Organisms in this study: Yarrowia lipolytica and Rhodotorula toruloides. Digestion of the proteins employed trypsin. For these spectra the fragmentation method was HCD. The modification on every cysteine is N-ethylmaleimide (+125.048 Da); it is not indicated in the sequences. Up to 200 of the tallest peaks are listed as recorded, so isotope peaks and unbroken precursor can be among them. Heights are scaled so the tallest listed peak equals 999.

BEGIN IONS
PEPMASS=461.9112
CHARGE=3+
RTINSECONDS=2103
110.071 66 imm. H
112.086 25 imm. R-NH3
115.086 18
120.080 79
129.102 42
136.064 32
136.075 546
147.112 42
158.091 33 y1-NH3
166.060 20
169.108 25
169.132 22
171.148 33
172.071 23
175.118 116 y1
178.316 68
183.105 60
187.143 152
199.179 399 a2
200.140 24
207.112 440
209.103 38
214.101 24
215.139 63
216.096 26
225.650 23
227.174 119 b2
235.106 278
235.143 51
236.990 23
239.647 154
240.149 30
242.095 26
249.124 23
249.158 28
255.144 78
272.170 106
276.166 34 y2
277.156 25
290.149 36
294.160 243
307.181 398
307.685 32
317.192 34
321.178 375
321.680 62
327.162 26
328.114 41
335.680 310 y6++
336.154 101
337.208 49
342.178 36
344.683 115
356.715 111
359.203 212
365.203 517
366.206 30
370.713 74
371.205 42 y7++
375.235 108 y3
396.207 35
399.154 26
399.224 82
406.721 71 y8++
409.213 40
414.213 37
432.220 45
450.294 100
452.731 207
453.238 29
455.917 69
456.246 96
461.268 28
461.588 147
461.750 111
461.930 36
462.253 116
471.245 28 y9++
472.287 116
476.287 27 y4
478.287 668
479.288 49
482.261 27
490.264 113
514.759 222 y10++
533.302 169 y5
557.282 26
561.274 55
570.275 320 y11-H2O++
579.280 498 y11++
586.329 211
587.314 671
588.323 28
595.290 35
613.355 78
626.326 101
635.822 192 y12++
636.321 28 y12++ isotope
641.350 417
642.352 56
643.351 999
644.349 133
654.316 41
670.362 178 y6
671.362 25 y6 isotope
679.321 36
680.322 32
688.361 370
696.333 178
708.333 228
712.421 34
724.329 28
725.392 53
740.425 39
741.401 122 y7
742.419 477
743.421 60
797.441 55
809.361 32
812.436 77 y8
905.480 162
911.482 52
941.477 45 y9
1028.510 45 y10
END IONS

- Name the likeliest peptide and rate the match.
  IIESEAAHGTVTR
Confidence: 99%
Alternatives: none

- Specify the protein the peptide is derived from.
  isocitrate dehydrogenase (NADP(+)) (Rt10032_c14g5356, A0A511KLT1, Rhodotorula toruloides), residues 408 to 420; number of other genes with the same peptide: 3.

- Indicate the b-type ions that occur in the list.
  b2.

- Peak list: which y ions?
  y1, y2, y3, y4, y5, y6, y7, y8, y9, y10, y11 and y12.

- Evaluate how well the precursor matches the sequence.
  -2.6 ppm, based on a calculated m/z of 461.9124.